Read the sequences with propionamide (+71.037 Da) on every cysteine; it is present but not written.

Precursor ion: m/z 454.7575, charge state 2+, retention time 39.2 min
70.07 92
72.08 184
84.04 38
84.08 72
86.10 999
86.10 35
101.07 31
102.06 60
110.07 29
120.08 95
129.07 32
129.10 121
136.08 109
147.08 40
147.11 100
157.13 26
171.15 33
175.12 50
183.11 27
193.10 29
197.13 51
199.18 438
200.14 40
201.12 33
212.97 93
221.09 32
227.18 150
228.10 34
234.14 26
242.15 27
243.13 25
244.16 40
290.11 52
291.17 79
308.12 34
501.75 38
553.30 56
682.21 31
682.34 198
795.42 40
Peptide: LLEVYGSK - confident, 99%
Chemical formula: C42H69N9O13; Mass error: -1.1 ppm; Bonds covered: 6 of 7; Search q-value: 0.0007; From protein: Thiamine-triphosphatase (THTPA, Q8MKF1); Location: 209-216; Protein's organism: Bos taurus; Observed mass: 907.500 Da; Order taken from the database: V4-Y5
Identified fragments:
70.07 92 n/a
72.08 184 imm V
84.04 38 imm E-H2O
84.08 72 imm K-NH3
86.10 999 imm L/I
86.10 35 n/a
101.07 31 n/a
102.06 60 imm E
110.07 29 n/a
120.08 95 n/a
129.07 32 n/a
129.10 121 y1-H2O
136.08 109 imm Y
147.08 40 n/a
147.11 100 y1
157.13 26 n/a
171.15 33 n/a
175.12 50 n/a
183.11 27 n/a
193.10 29 internal-YG-CO
197.13 51 n/a
199.18 438 a2
200.14 40 n/a
201.12 33 n/a
212.97 93 n/a
221.09 32 internal-YG
227.18 150 b2
228.10 34 n/a
234.14 26 y2
242.15 27 n/a
243.13 25 internal-LE
244.16 40 n/a
290.11 52 internal-YGS-H2O
291.17 79 y3
308.12 34 internal-YGS
501.75 38 n/a
553.30 56 y5
682.21 31 n/a
682.34 198 y6
795.42 40 y7

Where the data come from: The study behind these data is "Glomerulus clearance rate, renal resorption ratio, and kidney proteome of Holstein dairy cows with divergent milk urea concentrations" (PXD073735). The sample is from Bos taurus. Conditions of this sample: strain: German Holstein; material: kidney cortex and medulla; medium: total mixed ration, 15% crude protein. Proteins were cut into peptides with trypsin. MS instrument: Q Exactive HF.